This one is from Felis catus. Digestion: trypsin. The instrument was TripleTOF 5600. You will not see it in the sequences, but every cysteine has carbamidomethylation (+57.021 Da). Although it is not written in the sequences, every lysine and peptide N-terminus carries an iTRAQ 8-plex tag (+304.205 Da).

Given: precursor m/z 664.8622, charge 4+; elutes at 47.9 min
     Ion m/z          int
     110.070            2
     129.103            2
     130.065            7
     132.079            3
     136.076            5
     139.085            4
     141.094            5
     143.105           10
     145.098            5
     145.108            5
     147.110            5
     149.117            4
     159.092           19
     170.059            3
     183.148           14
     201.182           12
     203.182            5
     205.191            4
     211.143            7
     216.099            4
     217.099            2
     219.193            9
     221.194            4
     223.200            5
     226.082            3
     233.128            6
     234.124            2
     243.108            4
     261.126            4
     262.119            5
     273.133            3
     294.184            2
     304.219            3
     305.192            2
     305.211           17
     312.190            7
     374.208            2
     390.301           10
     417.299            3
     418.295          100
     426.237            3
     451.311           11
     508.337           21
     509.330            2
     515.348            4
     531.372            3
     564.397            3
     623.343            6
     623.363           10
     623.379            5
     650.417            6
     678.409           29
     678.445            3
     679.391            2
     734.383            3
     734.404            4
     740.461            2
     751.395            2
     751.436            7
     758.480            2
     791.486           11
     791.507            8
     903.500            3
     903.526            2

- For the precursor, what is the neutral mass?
  The m/z less the proton mass (1.00728), all multiplied by 4, is 2655.420 Da.

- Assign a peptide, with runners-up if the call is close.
  IPYLPITNFNQNWQDGK (99%)

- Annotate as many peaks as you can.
  y1 at 451.311 | y2 at 508.337 | y3 at 623.363 | y3^2 at 312.190 | b1 at 418.295 | b2 at 515.348 | b3 at 678.409 | y4-NH3 at 734.404 | a1 at 390.301 | a3 at 650.417 | int(LP-CO) at 183.148 | int(LP) at 211.143 | int(TN) at 216.099 | int(NF-CO) at 234.124 | int(NQ) at 243.108 | int(NF) at 262.119 | int(PYL) at 374.208 | Imm-Y at 136.076 | Imm-W at 159.092 | tag ion at 305.211